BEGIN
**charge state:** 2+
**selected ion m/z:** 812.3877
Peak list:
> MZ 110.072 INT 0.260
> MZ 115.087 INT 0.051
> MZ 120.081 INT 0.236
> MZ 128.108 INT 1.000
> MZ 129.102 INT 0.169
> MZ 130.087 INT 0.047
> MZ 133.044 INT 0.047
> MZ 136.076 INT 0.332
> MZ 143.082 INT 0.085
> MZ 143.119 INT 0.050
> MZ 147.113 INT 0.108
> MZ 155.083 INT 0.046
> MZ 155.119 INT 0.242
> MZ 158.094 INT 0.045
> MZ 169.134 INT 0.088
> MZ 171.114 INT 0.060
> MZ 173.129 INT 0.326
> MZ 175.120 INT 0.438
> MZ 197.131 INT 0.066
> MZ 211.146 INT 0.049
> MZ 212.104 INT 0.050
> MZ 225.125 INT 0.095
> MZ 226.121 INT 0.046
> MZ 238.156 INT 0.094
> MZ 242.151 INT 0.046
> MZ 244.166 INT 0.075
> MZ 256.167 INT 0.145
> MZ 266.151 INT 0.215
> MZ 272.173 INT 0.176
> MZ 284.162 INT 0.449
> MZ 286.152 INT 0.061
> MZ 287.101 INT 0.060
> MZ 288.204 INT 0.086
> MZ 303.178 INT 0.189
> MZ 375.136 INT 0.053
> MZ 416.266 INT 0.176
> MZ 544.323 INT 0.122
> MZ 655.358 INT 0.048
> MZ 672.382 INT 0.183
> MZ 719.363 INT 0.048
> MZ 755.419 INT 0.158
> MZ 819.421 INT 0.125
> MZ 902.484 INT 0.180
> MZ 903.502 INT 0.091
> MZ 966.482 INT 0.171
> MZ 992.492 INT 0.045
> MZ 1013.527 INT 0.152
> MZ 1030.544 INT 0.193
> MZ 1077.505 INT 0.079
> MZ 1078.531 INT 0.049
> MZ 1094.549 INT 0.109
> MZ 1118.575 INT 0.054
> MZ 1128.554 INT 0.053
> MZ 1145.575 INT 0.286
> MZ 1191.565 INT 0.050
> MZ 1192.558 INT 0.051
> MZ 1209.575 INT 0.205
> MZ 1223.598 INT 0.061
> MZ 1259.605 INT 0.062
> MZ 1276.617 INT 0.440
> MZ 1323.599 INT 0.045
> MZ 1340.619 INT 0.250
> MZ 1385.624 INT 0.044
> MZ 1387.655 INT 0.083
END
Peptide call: [+42.0106]-IQMDQFM[+15.9949]QQLQR 85%
Modifications: acetylation on the N-terminus and oxidation on M7
Formula: C68H110N20O22S2
Error: +3.9 ppm
Intensity explained: 62%
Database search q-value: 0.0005
Protein's organism: Homo sapiens
Measured neutral mass: 1622.761 Da
Ion assignments: [(175.120, "y1"), (303.178, "y2"), (416.266, "y3"), (544.323, "y4"), (672.382, "y5"), (819.421, "y6"), (966.482, "y7"), (1094.549, "y8"), (1209.575, "y9"), (1340.619, "y10"), (284.162, "b2"), (158.094, "y1-NH3"), (286.152, "y2-NH3"), (655.358, "y5-NH3"), (755.419, "y6-CH4SO"), (902.484, "y7-CH4SO"), (1030.544, "y8-CH4SO"), (1145.575, "y9-CH4SO"), (1191.565, "y9-H2O"), (1192.558, "y9-NH3"), (1276.617, "y10-CH4SO"), (1323.599, "y10-NH3"), (266.151, "b2-H2O"), (128.108, "a1"), (256.167, "a2"), (242.151, "internal QL"), (375.136, "internal QMD"), (120.081, "imm F")]

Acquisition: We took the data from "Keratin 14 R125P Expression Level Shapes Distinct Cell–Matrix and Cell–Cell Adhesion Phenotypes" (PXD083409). Species: Homo sapiens. Sample conditions: material: integrin adhesion complexes from keratinocytes; time: 72 h culture; extract: DTBP-crosslinked integrin adhesion complex isolation, in-gel trypsin digestion. Digestion of the proteins employed trypsin. Data were collected on Q Exactive HF.